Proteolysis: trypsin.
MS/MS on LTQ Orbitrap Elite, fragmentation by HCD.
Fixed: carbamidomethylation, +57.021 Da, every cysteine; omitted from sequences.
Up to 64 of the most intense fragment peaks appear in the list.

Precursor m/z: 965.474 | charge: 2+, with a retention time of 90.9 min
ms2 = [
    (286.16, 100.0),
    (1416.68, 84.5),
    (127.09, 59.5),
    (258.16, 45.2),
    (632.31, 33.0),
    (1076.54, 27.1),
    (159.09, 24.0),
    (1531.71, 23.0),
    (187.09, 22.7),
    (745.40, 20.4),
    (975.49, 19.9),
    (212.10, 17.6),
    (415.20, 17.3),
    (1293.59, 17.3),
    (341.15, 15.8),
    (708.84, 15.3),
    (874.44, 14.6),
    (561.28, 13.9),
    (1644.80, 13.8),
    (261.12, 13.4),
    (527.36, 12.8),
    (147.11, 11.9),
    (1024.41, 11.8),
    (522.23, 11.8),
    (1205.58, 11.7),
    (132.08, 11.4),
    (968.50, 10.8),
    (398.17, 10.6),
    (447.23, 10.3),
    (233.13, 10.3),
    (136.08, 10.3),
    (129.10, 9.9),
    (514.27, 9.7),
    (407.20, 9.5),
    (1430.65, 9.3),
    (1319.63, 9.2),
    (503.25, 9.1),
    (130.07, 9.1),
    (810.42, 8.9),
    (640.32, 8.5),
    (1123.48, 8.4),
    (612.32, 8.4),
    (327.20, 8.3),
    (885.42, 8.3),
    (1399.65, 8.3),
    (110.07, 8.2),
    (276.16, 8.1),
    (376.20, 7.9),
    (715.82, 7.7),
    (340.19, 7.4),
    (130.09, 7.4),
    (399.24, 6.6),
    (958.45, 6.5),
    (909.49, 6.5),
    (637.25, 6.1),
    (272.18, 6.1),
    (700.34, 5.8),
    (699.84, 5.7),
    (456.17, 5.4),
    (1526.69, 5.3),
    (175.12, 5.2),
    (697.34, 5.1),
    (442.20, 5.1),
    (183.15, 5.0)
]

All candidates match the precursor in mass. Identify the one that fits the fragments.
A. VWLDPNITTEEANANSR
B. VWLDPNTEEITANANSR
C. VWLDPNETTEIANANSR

VWLDPNETTEIANANSR, listed as C. Matched b and y ions: 14 for A, 15 for B and 18 for C.

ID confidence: very high
Peak labels: 175.12 -> y1 +R | 376.20 -> y3 +NS | 447.23 -> y4 +A | 561.28 -> y5 +N | 632.31 -> y6 +A | 745.40 -> y7 +I | 874.44 -> y8 +E | 975.49 -> y9 +T | 1076.54 -> y10 +T | 1205.58 -> y11 +E | 1319.63 -> y12 +N | 1416.68 -> y13 +P | 708.84 -> y13++ | 1531.71 -> y14 +D | 1644.80 -> y15 +L | 286.16 -> b2 +VW | 399.24 -> b3 +L | 514.27 -> b4 +D | 1399.65 -> y13-NH3 | 699.84 -> y13-H2O++ | 258.16 -> a2 | 212.10 -> internal PN | 341.15 -> internal PNE | 415.20 -> internal WLD | 442.20 -> internal PNET | 456.17 -> internal DPNE | 159.09 -> W immonium | 700.34 -> y13-H2O++ iso1